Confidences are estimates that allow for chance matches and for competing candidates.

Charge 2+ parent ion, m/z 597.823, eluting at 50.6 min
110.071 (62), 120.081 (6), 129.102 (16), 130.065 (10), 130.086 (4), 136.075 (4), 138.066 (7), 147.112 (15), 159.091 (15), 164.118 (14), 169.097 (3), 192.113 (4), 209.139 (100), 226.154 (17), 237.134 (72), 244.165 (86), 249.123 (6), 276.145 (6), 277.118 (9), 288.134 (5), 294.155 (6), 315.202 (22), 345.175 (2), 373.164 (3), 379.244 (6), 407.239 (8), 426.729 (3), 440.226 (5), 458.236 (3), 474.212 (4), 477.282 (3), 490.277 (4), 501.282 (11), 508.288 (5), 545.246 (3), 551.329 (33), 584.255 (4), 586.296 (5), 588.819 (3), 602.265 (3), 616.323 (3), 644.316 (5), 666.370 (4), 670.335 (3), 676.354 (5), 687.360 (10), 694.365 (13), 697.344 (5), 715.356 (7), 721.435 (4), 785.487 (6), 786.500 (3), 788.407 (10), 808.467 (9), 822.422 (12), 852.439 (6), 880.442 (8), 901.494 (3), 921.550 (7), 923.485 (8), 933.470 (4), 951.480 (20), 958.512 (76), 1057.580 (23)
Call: HVGITWWAPK, probability 0.99
Calculated monoisotopic mass: 1193.6346 Da
Taxon: Homo sapiens
Observed mass: 1193.631 Da
Order not fixed by the main ion series: none
Peak identities: y1 147.112, y2 244.165, y3 315.202, y4 501.282, y5 687.360, y6 788.407, y7 901.494, y8 958.512, y9 1057.580, b2 237.134, b3 294.155, b4 407.239, b5 508.288, b6 694.365, b7 880.442, b8 951.480, y1-H2O 129.102, y1-NH3 130.086, y2-H2O 226.154, y5-NH3 670.335, b3-H2O 276.145, b5-H2O 490.277, b6-H2O 676.354, b8-H2O 933.470, a2 209.139, a4 379.244, a6 666.370, a8 923.485, p-H2O++ 588.819, internal-AP 169.097, internal-TW 288.134, internal-WW 373.164, internal-GITW 458.236, internal-TWW 474.212, internal-TWWA 545.246, imm. H 110.071, imm. W 159.091

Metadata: Organism: Homo sapiens. The method of fragmentation was HCD.